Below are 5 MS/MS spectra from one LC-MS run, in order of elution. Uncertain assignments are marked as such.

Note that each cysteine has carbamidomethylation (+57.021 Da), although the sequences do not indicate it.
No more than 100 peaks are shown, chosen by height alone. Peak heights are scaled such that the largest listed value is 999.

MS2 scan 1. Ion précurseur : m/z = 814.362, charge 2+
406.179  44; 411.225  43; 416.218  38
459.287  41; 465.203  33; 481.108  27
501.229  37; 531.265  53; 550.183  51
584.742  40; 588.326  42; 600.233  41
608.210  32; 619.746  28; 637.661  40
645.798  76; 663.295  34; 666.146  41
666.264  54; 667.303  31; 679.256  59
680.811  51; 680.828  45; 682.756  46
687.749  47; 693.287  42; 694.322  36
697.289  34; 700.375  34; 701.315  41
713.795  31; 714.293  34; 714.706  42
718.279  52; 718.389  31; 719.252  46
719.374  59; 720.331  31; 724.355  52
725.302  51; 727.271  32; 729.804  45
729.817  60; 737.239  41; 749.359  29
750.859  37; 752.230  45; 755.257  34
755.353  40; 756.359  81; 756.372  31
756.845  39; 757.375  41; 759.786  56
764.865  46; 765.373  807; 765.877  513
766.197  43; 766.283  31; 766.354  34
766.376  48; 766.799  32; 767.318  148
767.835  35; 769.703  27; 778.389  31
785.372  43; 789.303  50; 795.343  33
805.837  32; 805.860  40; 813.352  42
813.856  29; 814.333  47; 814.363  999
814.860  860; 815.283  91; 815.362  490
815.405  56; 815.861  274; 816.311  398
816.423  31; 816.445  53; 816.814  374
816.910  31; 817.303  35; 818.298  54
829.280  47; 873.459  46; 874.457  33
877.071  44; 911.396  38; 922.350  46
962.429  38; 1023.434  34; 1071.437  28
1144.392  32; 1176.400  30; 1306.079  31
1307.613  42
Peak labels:
459.287,y4
588.326,y5 +E
816.445,y7 +VE
873.459,y8 +G
645.798,y12++
755.257,b7
608.210,b6-H2O
737.239,b7-H2O
714.293,b8-H3PO4
1071.437,b11-H3PO4
765.373,precursor-H3PO4++
805.860,precursor-NH3++
765.877,precursor-H3PO4++ M+1
874.457,y8 M+1
Top candidate: GIS(ph)SSNEGVEEPSKK (about even); GISS(ph)SNEGVEEPSKK (less likely); GISSS(ph)NEGVEEPSKK (less likely)
The doubt is over which residue is modified.
Neutral mass: 1626.709 Da

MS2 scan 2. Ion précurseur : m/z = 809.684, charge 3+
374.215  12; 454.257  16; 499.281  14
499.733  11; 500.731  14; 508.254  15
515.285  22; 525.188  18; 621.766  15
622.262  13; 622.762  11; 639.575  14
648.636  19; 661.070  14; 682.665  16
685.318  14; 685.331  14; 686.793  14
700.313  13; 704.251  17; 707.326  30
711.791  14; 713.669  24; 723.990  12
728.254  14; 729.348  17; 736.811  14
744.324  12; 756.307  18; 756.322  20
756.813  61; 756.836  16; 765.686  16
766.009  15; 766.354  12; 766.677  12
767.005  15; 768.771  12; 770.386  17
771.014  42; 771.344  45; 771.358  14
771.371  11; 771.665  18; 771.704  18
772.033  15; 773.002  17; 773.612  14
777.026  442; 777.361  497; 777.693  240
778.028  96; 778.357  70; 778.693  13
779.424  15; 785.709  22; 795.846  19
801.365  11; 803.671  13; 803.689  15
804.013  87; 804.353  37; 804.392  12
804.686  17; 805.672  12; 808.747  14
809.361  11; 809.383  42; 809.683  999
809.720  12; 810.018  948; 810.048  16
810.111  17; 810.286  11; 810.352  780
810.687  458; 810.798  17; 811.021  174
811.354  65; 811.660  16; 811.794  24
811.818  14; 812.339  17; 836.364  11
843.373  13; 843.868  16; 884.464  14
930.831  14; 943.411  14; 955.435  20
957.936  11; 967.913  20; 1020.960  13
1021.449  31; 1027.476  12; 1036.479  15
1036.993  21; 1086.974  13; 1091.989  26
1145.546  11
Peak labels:
499.733,y9++
621.766,y11++ +ED
736.811,y13++ +TE
843.868,y15++ +VD
1020.960,y18++ +PEK
723.990,y19+++ +E
766.677,y20+++ +Q
955.435,b8
843.373,b15++
515.285,y5-H3PO4
508.254,y10-H3PO4++
1036.479,y19-H3PO4++
1027.476,b19-H3PO4++
1091.989,b20-H3PO4++
777.026,precursor-H3PO4+++
803.689,precursor-H2O+++
804.013,precursor-NH3+++
809.683,precursor+++
622.262,y11++ M+1
622.762,y11++ M+2
767.005,y20+++ M+1
777.361,precursor-H3PO4+++ M+1
777.693,precursor-H3PO4+++ M+2
778.028,precursor-H3PO4+++ M+3
804.353,precursor-NH3+++ M+1
804.686,precursor-NH3+++ M+2
810.018,precursor+++ M+1
Top candidate: EQEPEKVDTEEDGKAEVAS(ph)EK (almost certain)
Formula: C96H156N25O46P
Monoisotopic mass: 2426.0374 Da
Neutral mass: 2426.030 Da

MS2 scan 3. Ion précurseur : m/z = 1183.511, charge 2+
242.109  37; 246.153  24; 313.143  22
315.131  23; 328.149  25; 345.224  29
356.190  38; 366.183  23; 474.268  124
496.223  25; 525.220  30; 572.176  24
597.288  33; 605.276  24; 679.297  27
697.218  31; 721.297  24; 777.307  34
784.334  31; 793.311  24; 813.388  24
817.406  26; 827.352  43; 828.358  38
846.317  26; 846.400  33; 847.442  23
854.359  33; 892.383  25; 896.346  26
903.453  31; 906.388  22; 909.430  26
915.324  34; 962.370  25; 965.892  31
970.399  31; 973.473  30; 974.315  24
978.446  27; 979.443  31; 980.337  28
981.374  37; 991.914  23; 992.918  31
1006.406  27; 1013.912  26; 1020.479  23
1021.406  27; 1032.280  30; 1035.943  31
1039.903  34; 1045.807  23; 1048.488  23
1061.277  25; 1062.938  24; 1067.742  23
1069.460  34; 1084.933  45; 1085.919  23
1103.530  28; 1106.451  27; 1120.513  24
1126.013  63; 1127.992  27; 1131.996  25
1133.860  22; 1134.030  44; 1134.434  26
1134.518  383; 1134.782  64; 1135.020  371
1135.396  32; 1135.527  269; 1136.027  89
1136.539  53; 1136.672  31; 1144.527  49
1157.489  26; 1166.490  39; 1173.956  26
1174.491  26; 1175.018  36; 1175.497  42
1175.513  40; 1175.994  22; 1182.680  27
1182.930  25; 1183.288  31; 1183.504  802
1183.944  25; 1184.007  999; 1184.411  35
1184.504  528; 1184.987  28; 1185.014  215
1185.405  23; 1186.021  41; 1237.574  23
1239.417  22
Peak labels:
246.153,y2 +AR
345.224,y3 +V
474.268,y4 +E
903.453,y9
991.914,y18++
1062.938,y20++ +AA
1106.451,y21++ +S
242.109,b3 +GPS
827.352,b9
978.446,y19-H3PO4++
366.183,b5-H2O
906.388,b10-H2O
1021.406,b11-H2O
1134.518,precursor-H3PO4++
1174.491,precursor-H2O++
1175.018,precursor-NH3++
1183.504,precursor++
315.131,int(GEQ)
828.358,b9 M+1
1135.020,precursor-H3PO4++ M+1
1135.527,precursor-H3PO4++ M+2
1136.027,precursor-H3PO4++ M+3
1175.513,precursor-NH3++ M+1
1184.007,precursor++ M+1
1184.504,precursor++ M+2
1185.014,precursor++ M+3
Top candidate: GPSAAGEQEPDKES(ph)GASVDEVAR (highly likely)
Formula: C92H149N28O43P
Monoisotopic mass: 2365.0071 Da
Neutral mass: 2365.007 Da

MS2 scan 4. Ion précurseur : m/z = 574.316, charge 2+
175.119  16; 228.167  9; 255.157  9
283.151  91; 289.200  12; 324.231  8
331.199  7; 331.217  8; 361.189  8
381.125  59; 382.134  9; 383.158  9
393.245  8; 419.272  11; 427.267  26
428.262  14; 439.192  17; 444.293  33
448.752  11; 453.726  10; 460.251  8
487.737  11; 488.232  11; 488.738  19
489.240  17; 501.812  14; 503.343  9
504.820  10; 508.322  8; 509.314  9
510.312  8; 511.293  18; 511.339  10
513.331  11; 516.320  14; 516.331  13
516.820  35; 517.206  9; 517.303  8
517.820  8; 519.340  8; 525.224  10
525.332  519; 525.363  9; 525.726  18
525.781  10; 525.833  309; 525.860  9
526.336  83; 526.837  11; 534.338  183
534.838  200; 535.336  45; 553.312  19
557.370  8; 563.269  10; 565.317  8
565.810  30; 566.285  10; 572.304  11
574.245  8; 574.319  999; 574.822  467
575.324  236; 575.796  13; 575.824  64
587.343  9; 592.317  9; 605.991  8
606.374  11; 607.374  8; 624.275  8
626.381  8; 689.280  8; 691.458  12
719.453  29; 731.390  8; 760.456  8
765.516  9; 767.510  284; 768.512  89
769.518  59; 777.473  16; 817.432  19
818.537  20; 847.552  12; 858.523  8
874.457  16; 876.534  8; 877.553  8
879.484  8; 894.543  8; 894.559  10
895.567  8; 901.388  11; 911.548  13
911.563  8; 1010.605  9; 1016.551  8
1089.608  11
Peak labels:
175.119,y1 +R
444.293,y4 +IGV
557.370,y5 +L
767.510,y7 +PL
381.125,b3 +RGS(ph)
817.432,b7
874.457,b8 +G
427.267,y4-NH3
283.151,b3-H3PO4
606.374,b6-H3PO4
719.453,b7-H3PO4
525.332,precursor-H3PO4++
565.317,precursor-H2O++
565.810,precursor-NH3++
574.319,precursor++
574.822,precursor++ M+1
575.324,precursor++ M+2
575.824,precursor++ M+3
607.374,b6-H3PO4 M+1
768.512,y7 M+1
769.518,y7 M+2
Top candidate: RGS(ph)PLLIGVR (almost certain)
Formula: C47H87N16O15P
Monoisotopic mass: 1146.6274 Da
Neutral mass: 1146.617 Da

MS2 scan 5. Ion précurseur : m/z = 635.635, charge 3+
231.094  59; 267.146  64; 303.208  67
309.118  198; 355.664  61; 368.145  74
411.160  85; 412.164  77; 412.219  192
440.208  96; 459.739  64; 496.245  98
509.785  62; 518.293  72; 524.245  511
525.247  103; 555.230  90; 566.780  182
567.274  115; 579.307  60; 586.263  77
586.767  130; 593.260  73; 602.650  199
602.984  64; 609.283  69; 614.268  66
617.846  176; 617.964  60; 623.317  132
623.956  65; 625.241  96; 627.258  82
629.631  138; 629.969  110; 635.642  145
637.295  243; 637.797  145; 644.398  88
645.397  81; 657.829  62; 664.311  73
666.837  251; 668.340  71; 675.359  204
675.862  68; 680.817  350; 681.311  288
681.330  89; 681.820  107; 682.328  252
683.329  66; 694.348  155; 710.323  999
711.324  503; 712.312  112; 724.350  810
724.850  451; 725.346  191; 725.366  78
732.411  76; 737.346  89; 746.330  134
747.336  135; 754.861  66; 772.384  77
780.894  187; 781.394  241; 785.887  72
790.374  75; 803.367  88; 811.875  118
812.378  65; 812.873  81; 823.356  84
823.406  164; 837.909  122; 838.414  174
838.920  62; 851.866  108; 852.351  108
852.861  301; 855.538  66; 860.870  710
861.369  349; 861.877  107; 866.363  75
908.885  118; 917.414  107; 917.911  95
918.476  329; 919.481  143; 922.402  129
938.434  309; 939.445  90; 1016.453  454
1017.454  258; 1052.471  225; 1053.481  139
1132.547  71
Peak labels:
303.208,y2 +KR
823.356,y6
922.402,y7 +V
1132.547,y9 +PL
566.780,y9++
623.317,y10++ +L
666.837,y11++ +S
724.350,y12++ +D
780.894,y13++ +L
837.909,y14++ +N
231.094,b2 +ET
725.366,y6-H3PO4
617.846,y11-H3PO4++
657.829,y11-H2O++
675.359,y12-H3PO4++
772.384,y13-NH3++
440.208,b4-H2O
555.230,b5-H2O
629.631,precursor-H2O+++
635.642,precursor+++
629.969,precursor-H2O+++ M+1
675.862,y12-H3PO4++ M+1
724.850,y12++ M+1
725.346,y12++ M+2
781.394,y13++ M+1
838.414,y14++ M+1
838.920,y14++ M+2
Top candidate: ETNLDSLPLVDTHS(ph)KR (about even); ETNLDSLPLVDT(ph)HSKR (about even)
The doubt is over which residue is modified.
Neutral mass: 1903.883 Da

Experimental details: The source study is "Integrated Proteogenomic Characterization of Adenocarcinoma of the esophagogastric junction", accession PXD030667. Sample source (organism): Homo sapiens. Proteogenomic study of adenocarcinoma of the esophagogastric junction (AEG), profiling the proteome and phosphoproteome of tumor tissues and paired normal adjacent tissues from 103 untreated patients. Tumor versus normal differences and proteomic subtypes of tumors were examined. Cleavage enzyme: trypsin. Instrument: autoflex.